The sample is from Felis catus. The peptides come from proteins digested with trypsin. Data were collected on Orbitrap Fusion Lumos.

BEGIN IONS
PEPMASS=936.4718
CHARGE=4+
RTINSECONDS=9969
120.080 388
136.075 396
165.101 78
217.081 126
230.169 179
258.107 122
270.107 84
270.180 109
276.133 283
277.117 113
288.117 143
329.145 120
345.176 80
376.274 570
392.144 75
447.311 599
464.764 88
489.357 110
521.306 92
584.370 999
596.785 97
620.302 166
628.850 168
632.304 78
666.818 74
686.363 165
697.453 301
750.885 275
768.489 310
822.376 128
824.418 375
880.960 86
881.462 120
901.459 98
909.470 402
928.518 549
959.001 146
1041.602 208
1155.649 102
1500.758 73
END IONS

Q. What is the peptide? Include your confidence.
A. FQSSAVMALQEASEAYLVGLFEDTNLC(+57.02)AIHAK(+229.16) (confidence 0.99)

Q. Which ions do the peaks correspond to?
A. 120.080 -> imm. F | 136.075 -> imm. Y | 217.081 -> internal SE | 230.169 -> cleaved tag | 258.107 -> internal QE | 270.107 -> internal EAS-H2O | 270.180 -> internal LVG | 276.133 -> b2 | 277.117 -> internal FE | 288.117 -> internal EAS | 329.145 -> internal QEA | 345.176 -> internal SSAV | 376.274 -> y1 | 392.144 -> internal FED | 447.311 -> y2 | 464.764 -> y6++ | 521.306 -> y7++ | 584.370 -> y3 | 620.302 -> b6 | 628.850 -> y9++ | 686.363 -> y10++ | 697.453 -> y4 | 750.885 -> y11++ | 768.489 -> y5 | 822.376 -> b8 | 824.418 -> y12++ | 880.960 -> y13++ | 881.462 -> y13++ isotope | 909.470 -> y14++ | 928.518 -> y6 | 959.001 -> y15++ | 1041.602 -> y7 | 1155.649 -> y8 | 1500.758 -> y11

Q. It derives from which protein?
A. Core Histone H2A/H2B/H3 domain-containing protein (H3C15, A0ABI8A970), residues 140 to 171 (shared; other genes: 1).

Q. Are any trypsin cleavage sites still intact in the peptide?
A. Zero.

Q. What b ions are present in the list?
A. b2, b6 and b8.

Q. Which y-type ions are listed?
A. y1, y2, y3, y4, y5, y6, y7, y8, y9, y10, y11, y12, y13, y14 and y15.